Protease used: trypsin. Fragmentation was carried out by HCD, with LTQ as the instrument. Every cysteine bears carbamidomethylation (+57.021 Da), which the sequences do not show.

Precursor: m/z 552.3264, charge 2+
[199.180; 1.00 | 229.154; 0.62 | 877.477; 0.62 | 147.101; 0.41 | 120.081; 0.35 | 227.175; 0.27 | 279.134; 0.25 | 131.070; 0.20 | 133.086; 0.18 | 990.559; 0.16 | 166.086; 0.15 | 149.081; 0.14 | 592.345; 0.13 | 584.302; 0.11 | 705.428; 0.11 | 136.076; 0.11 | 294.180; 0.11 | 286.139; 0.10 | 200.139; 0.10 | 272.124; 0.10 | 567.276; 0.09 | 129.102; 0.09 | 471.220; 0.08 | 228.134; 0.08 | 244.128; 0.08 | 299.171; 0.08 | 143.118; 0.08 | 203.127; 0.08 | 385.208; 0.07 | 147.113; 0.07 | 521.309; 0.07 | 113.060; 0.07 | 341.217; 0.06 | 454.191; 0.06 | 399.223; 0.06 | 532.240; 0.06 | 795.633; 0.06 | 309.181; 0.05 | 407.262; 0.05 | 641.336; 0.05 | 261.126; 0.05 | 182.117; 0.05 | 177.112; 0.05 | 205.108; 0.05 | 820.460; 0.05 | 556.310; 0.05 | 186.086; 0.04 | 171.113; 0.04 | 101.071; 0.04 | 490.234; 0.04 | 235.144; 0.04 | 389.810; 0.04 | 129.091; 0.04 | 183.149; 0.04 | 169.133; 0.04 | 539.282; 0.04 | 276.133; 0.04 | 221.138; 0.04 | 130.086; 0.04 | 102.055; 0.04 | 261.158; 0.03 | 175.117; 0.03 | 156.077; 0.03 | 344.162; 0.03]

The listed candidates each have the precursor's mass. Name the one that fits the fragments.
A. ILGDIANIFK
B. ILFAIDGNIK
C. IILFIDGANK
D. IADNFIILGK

Candidate A.

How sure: firm
Peak assignments: 120.081 = Imm-F | 129.102 = y1-18 | 130.086 = y1-17 | 143.118 = int LG-28 | 147.113 = y1 | 171.113 = int LG | 186.086 = int AN | 199.180 = a2 | 200.139 = int NI-28 | 227.175 = b2 | 228.134 = int NI | 261.158 = int IF | 286.139 = int LGD | 294.180 = y2 | 299.171 = int IAN | 399.223 = b4 | 407.262 = y3 | 521.309 = y4 | 592.345 = y5 | 705.428 = y6 | 820.460 = y7 | 877.477 = y8 | 990.559 = y9